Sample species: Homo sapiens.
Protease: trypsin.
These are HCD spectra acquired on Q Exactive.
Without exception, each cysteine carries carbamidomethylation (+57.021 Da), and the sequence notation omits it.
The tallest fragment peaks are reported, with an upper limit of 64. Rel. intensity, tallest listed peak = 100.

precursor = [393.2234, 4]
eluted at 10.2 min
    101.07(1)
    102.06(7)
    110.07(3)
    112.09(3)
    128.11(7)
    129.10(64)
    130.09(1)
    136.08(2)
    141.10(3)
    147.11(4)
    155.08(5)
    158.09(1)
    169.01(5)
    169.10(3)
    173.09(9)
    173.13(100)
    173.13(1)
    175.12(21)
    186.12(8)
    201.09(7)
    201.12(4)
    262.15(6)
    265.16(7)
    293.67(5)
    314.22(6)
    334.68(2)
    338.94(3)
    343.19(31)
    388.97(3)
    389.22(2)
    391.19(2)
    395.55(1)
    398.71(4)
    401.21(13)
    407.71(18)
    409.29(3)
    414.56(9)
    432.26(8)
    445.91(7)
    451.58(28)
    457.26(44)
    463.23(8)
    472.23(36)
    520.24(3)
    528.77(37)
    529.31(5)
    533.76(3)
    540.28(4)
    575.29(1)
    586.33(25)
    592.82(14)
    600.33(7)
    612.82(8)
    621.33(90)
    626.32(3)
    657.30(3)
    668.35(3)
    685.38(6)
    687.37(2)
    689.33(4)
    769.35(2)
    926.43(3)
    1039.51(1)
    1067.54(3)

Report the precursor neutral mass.
(m/z − 1.00728) × 4 = 1568.864 Da.

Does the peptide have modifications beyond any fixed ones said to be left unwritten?
None to report.

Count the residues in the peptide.
13 amino acid residues.

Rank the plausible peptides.
SIKGKLEEQRPER
Confidence: 99%

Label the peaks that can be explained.
101.07 (immonium Q), 102.06 (immonium E), 112.09 (immonium R-NH3), 158.09 (y1-NH3), 173.13 (a2), 175.12 (y1), 186.12 (int. KG), 201.12 (b2), 314.22 (int. KGK), 334.68 (y5-NH3++), 343.19 (y5++), 388.97 (precursor-NH3++++), 389.22 (precursor-NH3++++ isotope), 395.55 (y9+++), 398.71 (y6-H2O++), 401.21 (y3), 407.71 (y6++), 414.56 (y10+++), 457.26 (y11+++), 463.23 (y7-H2O++), 472.23 (y7++), 528.77 (y8++), 540.28 (y4-NH3), 592.82 (y9++), 612.82 (y10-NH3++), 621.33 (y10++), 668.35 (y5-NH3), 926.43 (y7-NH3), 1039.51 (y8-NH3)